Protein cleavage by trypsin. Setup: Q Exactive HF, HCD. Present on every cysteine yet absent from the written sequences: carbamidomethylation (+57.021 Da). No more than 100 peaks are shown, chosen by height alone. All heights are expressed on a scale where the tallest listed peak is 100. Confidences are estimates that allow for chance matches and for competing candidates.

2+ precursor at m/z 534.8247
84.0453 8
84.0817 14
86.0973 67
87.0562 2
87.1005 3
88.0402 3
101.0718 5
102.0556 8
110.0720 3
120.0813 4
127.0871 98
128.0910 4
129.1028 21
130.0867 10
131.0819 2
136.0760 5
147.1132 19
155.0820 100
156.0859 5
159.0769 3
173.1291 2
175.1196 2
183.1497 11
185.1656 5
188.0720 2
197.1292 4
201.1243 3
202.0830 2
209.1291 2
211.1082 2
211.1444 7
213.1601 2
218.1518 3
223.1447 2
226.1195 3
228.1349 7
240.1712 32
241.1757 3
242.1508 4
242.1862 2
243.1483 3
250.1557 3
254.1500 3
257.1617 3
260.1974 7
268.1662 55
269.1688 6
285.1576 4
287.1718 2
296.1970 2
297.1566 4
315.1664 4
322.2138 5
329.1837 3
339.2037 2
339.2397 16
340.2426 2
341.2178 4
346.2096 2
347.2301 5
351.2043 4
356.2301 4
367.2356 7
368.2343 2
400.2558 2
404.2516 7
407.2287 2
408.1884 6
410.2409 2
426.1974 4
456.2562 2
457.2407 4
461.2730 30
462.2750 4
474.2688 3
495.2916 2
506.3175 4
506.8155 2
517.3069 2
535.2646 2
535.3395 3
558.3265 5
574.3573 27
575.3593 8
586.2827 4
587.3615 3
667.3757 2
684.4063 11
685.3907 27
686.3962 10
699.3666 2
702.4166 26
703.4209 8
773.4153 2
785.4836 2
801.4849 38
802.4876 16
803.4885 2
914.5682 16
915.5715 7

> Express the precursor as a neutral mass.
Multiplying (m/z − 1.00728) by 2 gives a neutral mass of 1067.635 Da.

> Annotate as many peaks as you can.
y1 = 147.1132, y2 = 260.1974, y3 = 347.2301, y4 = 404.2516, y5 = 461.2730, y6 = 574.3573, y7 = 702.4166, y8 = 801.4849, y9 = 914.5682, y10^2 = 506.3175, b2 = 155.0820, b3 = 268.1662, b4 = 367.2356, b5 = 495.2916, y1-H2O = 129.1028, y1-NH3 = 130.0867, y2-H2O = 242.1862, y7-H2O = 684.4063, y7-NH3 = 685.3907, b3-H2O = 250.1557, a2 = 127.0871, a3 = 240.1712, a4 = 339.2397, int SL-CO = 173.1291, int PL-CO = 183.1497, int LV-CO = 185.1656, int SL = 201.1243, int GGS = 202.0830, int PL = 211.1444, int LV = 213.1601, int VQ = 228.1349, int QL = 242.1508, int LGGS = 315.1664, int LVQ = 341.2178, immonium Q-NH3 = 84.0453, immonium K-NH3 = 84.0817, immonium L/I = 86.0973, immonium Q = 101.0718, immonium L/I M+1 = 87.1005, a2 M+1 = 128.0910, b2 M+1 = 156.0859, a3 M+1 = 241.1757, b3 M+1 = 269.1688, a4 M+1 = 340.2426, y5 M+1 = 462.2750, y10^2 M+1 = 506.8155, y6 M+1 = 575.3593, y7-NH3 M+1 = 686.3962, y7 M+1 = 703.4209, y8 M+1 = 802.4876, y8 M+2 = 803.4885, y9 M+1 = 915.5715

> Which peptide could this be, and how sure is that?
GPLVQLGGSLK [99%]

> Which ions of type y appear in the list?
y1, y2, y3, y4, y5, y6, y7, y8, y9 and y10.

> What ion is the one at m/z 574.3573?
The ion y6 gives the peak at m/z 574.3573; it corresponds to the last 6 residues (LGGSLK), charge 1+.

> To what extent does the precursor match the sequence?
Since the calculated m/z is 534.8242, the error works out to +0.9 ppm.

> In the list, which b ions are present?
b2, b3, b4 and b5.